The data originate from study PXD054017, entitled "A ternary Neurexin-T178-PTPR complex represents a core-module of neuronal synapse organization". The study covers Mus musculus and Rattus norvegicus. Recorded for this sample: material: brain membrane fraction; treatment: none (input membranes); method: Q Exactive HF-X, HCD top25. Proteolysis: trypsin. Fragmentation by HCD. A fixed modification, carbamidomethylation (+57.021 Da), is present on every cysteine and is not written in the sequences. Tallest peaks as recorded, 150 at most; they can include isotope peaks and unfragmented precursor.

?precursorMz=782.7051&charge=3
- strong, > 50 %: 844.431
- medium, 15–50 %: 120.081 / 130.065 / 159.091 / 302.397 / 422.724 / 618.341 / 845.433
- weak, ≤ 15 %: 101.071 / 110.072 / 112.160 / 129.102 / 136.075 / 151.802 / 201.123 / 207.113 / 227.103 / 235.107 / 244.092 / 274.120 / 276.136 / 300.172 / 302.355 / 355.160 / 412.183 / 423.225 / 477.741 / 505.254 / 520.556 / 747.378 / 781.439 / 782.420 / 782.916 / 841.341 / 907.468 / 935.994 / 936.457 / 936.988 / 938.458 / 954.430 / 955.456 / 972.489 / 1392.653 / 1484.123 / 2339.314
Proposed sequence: DQGPEQWLWSFQPELGCLR [90%]
Modifications: only the fixed ones
Chemical formula: C106H152N28O31S
Precursor mass error: +1.5 ppm
Bond coverage: 8 of 18
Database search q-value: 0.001
Species: Mus musculus
Order taken from the database: D1-Q2, G3-W7, W9-F11, G16-R19
Ion assignments:
mz,ion
101.071,Q immonium
120.081,F immonium
159.091,W immonium
207.113,SF-CO internal
227.103,PE internal
235.107,SF internal
244.092,b2
274.120,WS internal
276.136,FQ internal
300.172,WL internal
355.160,PEQ internal
412.183,QGPE internal
422.724,y7^2
423.225,y7^2 isotope
477.741,y8-H2O^2
505.254,y4
618.341,y5
747.378,y6
841.341,b7
844.431,y7
845.433,y7 isotope
954.430,b8
955.456,y8-NH3
972.489,y8
1392.653,y11